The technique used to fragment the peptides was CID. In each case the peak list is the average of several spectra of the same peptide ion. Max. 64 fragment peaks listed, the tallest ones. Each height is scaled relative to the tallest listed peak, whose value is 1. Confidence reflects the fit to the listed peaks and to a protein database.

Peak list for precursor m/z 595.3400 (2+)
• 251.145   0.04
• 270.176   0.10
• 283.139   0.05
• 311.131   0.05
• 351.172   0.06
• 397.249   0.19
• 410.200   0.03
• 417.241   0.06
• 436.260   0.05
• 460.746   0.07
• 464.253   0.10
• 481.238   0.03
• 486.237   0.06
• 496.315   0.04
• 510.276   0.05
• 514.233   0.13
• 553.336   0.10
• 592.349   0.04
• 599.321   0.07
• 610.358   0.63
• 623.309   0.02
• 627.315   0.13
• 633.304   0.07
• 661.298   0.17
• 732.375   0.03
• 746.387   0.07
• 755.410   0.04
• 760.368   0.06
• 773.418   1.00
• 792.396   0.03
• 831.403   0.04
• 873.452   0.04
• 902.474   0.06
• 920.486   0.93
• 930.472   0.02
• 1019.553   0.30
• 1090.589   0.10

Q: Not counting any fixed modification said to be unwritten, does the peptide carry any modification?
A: No, none.

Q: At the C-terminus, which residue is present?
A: K, lysine.

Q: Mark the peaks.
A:
y3	397.249
y4	496.315
y5	553.336
y6	610.358
y7	773.418
y8	920.486
y8++	460.746
y9	1019.553
y9++	510.276
y10	1090.589
b3	270.176
b4	417.241
b9	930.472
a9	902.474
internal-HI	251.145
internal-FY-CO	283.139
internal-FY	311.131
internal-GGVH	351.172
internal-VFY	410.200
internal-AVFY	481.238

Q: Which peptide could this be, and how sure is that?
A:
- VAVFYGGVHIK - 0.99